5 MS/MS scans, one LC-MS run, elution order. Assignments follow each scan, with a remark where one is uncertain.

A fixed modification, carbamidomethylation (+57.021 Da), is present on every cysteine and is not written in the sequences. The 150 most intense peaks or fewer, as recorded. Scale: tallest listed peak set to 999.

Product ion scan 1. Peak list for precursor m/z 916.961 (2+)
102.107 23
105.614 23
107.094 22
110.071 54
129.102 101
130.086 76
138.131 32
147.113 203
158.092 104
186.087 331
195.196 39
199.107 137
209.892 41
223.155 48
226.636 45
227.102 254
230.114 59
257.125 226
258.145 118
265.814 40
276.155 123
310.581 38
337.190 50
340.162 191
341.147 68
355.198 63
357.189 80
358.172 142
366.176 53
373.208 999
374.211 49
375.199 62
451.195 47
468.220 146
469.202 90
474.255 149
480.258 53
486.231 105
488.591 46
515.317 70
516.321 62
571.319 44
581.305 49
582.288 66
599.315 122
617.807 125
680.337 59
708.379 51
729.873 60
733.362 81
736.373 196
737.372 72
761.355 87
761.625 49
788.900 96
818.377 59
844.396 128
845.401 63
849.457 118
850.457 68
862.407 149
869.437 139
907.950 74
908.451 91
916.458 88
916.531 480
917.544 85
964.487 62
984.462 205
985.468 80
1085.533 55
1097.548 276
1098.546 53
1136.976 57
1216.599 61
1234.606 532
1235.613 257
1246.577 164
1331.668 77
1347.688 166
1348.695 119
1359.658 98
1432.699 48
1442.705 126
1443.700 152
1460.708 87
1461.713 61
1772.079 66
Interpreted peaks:
y1 +K 147.113
y2 +E 276.155
y3 +P 373.208
y4 +T 474.255
y8 869.437
y9 +D 984.462
y10 +L 1097.548
y11 +H 1234.606
y11²⁺ 617.807
y12 +I 1347.688
y14²⁺ +TQ 788.900
b2 +NA 186.087
b3 +A 257.125
b4 +T 358.172
b5 +Q 486.231
b6 +I 599.315
b7 +H 736.373
b8 +L 849.457
b9 +D 964.487
b12 +AD[Dehydrated]N 1246.577
b13 +L 1359.658
b13²⁺ 680.337
b14 +T 1460.708
y1-H2O 129.102
y1-NH3 130.086
y2-H2O 258.145
y3-H2O 355.198
y11-H2O 1216.599
b4-H2O 340.162
b4-NH3 341.147
b5-H2O 468.220
b5-NH3 469.202
b6-H2O 581.305
b6-NH3 582.288
b14-H2O 1442.705
a2 158.092
a6 571.319
a7 708.379
a13 1331.668
prec-H2O²⁺ 907.950
prec-NH3²⁺ 908.451
TP internal 199.107
PE internal 227.102
TQ internal 230.114
HLD internal 366.176
TQIH internal 480.258
imm(H) 110.071
y3 isotope 374.211
b7 isotope 737.372
b8 isotope 850.457
y9 isotope 985.468
y10 isotope 1098.546
y11 isotope 1235.613
y12 isotope 1348.695
b14-H2O isotope 1443.700
b14 isotope 1461.713
Assignment: NAATQIHLDAD[Dehydrated]NLTPEK
Assignment confidence: fairly high

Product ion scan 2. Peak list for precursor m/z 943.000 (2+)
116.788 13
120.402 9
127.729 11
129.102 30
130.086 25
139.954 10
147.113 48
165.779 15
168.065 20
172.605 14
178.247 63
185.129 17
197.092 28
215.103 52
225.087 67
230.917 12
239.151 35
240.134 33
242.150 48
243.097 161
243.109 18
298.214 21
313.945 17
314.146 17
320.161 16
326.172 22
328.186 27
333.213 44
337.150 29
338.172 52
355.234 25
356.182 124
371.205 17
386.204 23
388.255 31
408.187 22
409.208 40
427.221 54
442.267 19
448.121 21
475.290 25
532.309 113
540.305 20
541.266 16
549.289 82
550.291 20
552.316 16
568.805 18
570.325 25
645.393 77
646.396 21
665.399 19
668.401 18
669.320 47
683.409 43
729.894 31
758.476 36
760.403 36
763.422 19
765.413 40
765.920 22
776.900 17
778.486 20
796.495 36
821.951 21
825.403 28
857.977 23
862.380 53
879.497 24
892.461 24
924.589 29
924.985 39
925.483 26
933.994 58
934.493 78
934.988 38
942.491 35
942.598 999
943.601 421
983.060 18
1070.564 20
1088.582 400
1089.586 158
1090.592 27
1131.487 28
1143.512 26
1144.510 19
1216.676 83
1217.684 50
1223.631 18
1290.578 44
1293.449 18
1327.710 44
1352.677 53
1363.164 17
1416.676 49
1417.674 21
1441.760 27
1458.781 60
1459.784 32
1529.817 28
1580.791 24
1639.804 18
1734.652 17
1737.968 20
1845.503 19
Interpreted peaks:
y1 +K 147.113
y3 +SV 333.213
y5 +SE 549.289
y7 +TI 763.422
y8 +E 892.461
y10 +PV 1088.582
y11 +K 1216.676
y13 +NQ 1458.781
y13²⁺ 729.894
y14 +A 1529.817
y14²⁺ 765.413
y15²⁺ +L 821.951
b2 +[Acetyl]-EA 243.097
b3 +L 356.182
b4 +A 427.221
b5 +N 541.266
b6 +Q 669.320
b11 1223.631
b14²⁺ +ISE 776.900
b15 +S 1639.804
y1-H2O 129.102
y1-NH3 130.086
y10-H2O 1070.564
y12-NH3 1327.710
y13-NH3 1441.760
b2-H2O 225.087
b3-H2O 338.172
b4-H2O 409.208
a2 215.103
a3 328.186
prec-H2O²⁺ 933.994
prec-NH3²⁺ 934.493
AL internal 185.129
NQ internal 243.109
ANQ internal 314.146
PVE internal 326.172
NQK internal 371.205
PVETI internal 540.305
y5 isotope 550.291
y14²⁺ isotope 765.920
prec-NH3²⁺ isotope 934.988
y10 isotope 1089.586
y10 2nd isotope 1090.592
y11 isotope 1217.684
y13 isotope 1459.784
Assignment: [Acetyl]-EALANQKPVETISESVK
Assignment confidence: medium

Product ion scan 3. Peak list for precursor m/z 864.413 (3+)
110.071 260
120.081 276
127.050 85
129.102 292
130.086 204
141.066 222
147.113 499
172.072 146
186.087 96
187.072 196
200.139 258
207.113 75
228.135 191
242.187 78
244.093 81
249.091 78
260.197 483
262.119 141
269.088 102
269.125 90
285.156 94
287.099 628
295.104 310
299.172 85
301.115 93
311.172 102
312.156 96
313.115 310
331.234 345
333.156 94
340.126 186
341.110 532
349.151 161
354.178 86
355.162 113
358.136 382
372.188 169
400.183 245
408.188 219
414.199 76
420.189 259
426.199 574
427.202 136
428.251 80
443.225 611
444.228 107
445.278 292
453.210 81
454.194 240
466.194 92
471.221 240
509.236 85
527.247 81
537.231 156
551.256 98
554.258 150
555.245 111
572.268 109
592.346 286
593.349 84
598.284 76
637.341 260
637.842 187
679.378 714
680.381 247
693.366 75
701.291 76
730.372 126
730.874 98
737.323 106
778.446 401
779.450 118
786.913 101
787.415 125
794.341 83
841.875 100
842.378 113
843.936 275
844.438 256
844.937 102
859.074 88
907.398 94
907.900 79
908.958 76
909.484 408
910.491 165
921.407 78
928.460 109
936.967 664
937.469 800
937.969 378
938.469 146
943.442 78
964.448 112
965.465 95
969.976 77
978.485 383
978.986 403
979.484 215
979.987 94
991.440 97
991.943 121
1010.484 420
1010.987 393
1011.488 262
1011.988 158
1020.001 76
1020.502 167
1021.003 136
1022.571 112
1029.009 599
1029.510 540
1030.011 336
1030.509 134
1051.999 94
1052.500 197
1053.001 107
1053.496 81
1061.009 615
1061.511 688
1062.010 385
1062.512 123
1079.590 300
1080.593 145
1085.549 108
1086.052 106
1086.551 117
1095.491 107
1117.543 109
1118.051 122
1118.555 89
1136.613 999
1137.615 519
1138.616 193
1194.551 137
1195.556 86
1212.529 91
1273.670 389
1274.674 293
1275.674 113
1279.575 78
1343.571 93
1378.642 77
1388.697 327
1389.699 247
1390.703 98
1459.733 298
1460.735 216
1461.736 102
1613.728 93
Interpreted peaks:
y1 +K 147.113
y2 +L 260.197
y3 +A 331.234
y4 +N 445.278
y5 +F 592.346
y6 +S 679.378
y7 +V 778.446
y8 +M 909.484
y9 +L 1022.571
y10 +G 1079.590
y11 +G 1136.613
y12 +H 1273.670
y12²⁺ 637.341
y13 +D 1388.697
y14 +A 1459.733
y14²⁺ 730.372
y15²⁺ +L 786.913
y16²⁺ +N 843.936
y18²⁺ +GE 936.967
y19²⁺ +M[Oxidation] 1010.484
y20²⁺ +T 1061.009
y21²⁺ +L 1117.543
b2 +AN[Deamidated] 187.072
b3 +G 244.093
b4 +N 358.136
b5 +L 471.221
b6 +T 572.268
b17²⁺ 841.875
b18²⁺ +M 907.398
y1-H2O 129.102
y1-NH3 130.086
y2-H2O 242.187
y4-NH3 428.251
y18-NH3²⁺ 928.460
y19-CH4SO²⁺ 978.485
y20-CH4SO²⁺ 1029.009
y20-H2O²⁺ 1051.999
y20-NH3²⁺ 1052.500
y21-CH4SO²⁺ 1085.549
b4-H2O 340.126
b4-NH3 341.110
b5-H2O 453.210
b5-NH3 454.194
b6-H2O 554.258
b6-NH3 555.245
b7-H2O 701.291
b20-H2O²⁺ 991.440
a5 443.225
GN internal 172.072
NA internal 186.087
NL-CO internal 200.139
NL internal 228.135
TM[Oxidation] internal 249.091
FN internal 262.119
GNL internal 285.156
N[Deamidated]GN internal 287.099
NLA internal 299.172
GEN internal 301.115
FNA internal 333.156
SFN internal 349.151
N[Deamidated]GNL internal 400.183
GENL internal 414.199
SFNA internal 420.189
imm(H) 110.071
imm(F) 120.081
a5 isotope 444.228
y5 isotope 593.349
y12²⁺ isotope 637.842
y6 isotope 680.381
y14²⁺ isotope 730.874
y7 isotope 779.450
y15²⁺ isotope 787.415
b17²⁺ isotope 842.378
y16²⁺ isotope 844.438
y16²⁺ 2nd isotope 844.937
b18²⁺ isotope 907.900
y8 isotope 910.491
y18²⁺ isotope 937.469
y18²⁺ 2nd isotope 937.969
y18²⁺ 3rd isotope 938.469
y19-CH4SO²⁺ isotope 978.986
y19-CH4SO²⁺ 2nd isotope 979.484
y19-CH4SO²⁺ 3rd isotope 979.987
b20-H2O²⁺ isotope 991.943
y19²⁺ isotope 1010.987
y19²⁺ 2nd isotope 1011.488
y19²⁺ 3rd isotope 1011.988
y20-CH4SO²⁺ isotope 1029.510
y20-CH4SO²⁺ 2nd isotope 1030.011
y20-CH4SO²⁺ 3rd isotope 1030.509
y20-NH3²⁺ isotope 1053.001
y20-NH3²⁺ 2nd isotope 1053.496
y20²⁺ isotope 1061.511
y20²⁺ 2nd isotope 1062.010
y20²⁺ 3rd isotope 1062.512
y10 isotope 1080.593
y21-CH4SO²⁺ isotope 1086.052
y21-CH4SO²⁺ 2nd isotope 1086.551
y21²⁺ isotope 1118.051
y21²⁺ 2nd isotope 1118.555
y11 isotope 1137.615
y11 2nd isotope 1138.616
y12 isotope 1274.674
y12 2nd isotope 1275.674
y13 isotope 1389.699
y13 2nd isotope 1390.703
y14 isotope 1460.735
y14 2nd isotope 1461.736
Assignment: AN[Deamidated]GNLTM[Oxidation]GENLADHGGLMVSFNALK
Assignment confidence: high

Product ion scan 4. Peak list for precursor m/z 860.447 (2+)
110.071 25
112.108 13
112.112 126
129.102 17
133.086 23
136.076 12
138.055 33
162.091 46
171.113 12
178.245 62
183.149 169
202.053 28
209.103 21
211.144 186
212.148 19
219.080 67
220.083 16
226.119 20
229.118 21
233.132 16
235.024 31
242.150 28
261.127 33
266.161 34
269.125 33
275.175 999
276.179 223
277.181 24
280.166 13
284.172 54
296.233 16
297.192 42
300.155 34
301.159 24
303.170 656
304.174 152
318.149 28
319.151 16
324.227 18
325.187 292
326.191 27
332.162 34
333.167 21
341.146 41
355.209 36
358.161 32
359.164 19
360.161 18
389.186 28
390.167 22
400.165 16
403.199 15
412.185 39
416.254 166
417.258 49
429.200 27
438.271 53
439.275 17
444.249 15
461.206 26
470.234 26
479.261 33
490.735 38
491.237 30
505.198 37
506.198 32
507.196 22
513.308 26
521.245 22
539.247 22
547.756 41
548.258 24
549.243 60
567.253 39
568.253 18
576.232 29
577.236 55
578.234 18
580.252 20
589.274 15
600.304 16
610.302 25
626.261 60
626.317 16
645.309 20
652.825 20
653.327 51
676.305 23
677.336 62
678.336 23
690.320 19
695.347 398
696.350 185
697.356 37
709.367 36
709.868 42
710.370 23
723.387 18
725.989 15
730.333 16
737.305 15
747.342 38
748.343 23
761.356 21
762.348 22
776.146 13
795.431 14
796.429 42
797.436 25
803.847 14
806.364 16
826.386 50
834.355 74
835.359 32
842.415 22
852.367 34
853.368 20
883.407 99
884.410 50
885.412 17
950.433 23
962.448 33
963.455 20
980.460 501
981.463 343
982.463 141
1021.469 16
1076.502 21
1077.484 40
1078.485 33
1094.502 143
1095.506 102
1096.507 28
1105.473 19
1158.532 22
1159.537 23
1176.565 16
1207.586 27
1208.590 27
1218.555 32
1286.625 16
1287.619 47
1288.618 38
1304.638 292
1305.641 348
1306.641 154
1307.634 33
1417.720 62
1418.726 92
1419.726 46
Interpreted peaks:
y2 +HK 284.172
y3 +A 355.209
y4 +D 470.234
y6 +PQ 695.347
y7 +M 826.386
y8 +G 883.407
y9 +P 980.460
y9²⁺ 490.735
y10 +N 1094.502
y10²⁺ 547.756
y11 +I 1207.586
y12 +P 1304.638
y12²⁺ 652.825
y13 +L 1417.720
y13²⁺ 709.367
b2 +[Delta:H(2)C(2)]-YI 303.170
b3 +L 416.254
b4 +P 513.308
y1-H2O 129.102
y2-H2O 266.161
y6-H2O 677.336
y9-H2O 962.448
y10-H2O 1076.502
y10-NH3 1077.484
y10-NH3²⁺ 539.247
y12-H2O 1286.625
y12-NH3 1287.619
b13-H2O 1418.726
a1 162.091
a2 275.175
LP-CO internal 183.149
AH internal 209.103
LP internal 211.144
PQ internal 226.119
NPG internal 269.125
ILP internal 324.227
PIN internal 325.187
PQD internal 341.146
NPGM internal 400.165
PQDA internal 412.185
LPIN internal 438.271
PINPG internal 479.261
PQDAH internal 549.243
PINPGM internal 610.302
PGMPQD internal 626.261
imm(H) 110.071
imm(Y) 136.076
LP internal isotope 212.148
a2 isotope 276.179
a2 2nd isotope 277.181
b2 isotope 304.174
PIN internal isotope 326.191
b3 isotope 417.258
LPIN internal isotope 439.275
y9²⁺ isotope 491.237
y10²⁺ isotope 548.258
y6-H2O isotope 678.336
y6 isotope 696.350
y6 2nd isotope 697.356
y13²⁺ isotope 709.868
y13²⁺ 2nd isotope 710.370
y8 isotope 884.410
y8 2nd isotope 885.412
y9-H2O isotope 963.455
y9 isotope 981.463
y9 2nd isotope 982.463
y10-NH3 isotope 1078.485
y10 isotope 1095.506
y10 2nd isotope 1096.507
y11 isotope 1208.590
y12-NH3 isotope 1288.618
y12 isotope 1305.641
y12 2nd isotope 1306.641
y12 3rd isotope 1307.634
b13-H2O isotope 1419.726
Assignment: [Delta:H(2)C(2)]-YILPINPGMPQDAHK
Assignment confidence: fairly high

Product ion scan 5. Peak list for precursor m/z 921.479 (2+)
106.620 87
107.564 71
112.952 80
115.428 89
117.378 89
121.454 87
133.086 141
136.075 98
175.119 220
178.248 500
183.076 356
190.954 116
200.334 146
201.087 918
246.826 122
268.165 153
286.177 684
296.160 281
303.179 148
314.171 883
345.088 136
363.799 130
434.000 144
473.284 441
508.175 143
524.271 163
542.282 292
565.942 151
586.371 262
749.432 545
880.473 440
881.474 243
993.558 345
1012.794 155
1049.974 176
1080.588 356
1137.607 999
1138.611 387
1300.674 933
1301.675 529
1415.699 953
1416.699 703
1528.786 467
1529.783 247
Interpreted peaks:
y1 +R 175.119
y2 +Q 303.179
y4 +GL 473.284
y5 +L 586.371
y6 +Y 749.432
y7 +M 880.473
y8 +L 993.558
y9 +S 1080.588
y10 +G 1137.607
y11 +Y 1300.674
y12 +D 1415.699
y13 +I 1528.786
b2 +[Acetyl]-TG 201.087
b3 +I 314.171
b5 +ID 542.282
b2-H2O 183.076
b3-H2O 296.160
b5-H2O 524.271
a3 286.177
imm(Y) 136.075
y7 isotope 881.474
y10 isotope 1138.611
y11 isotope 1301.675
y12 isotope 1416.699
y13 isotope 1529.783
Assignment: [Acetyl]-TGIIDYGSLMYLGLQR
Assignment confidence: medium

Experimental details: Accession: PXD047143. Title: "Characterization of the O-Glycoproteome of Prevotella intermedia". The sample analysed here came from Prevotella intermedia ATCC 25611 = DSM 20706. Sample conditions: strain: ATCC 25611. enzyme=trypsin. The data come from Orbitrap Fusion Lumos.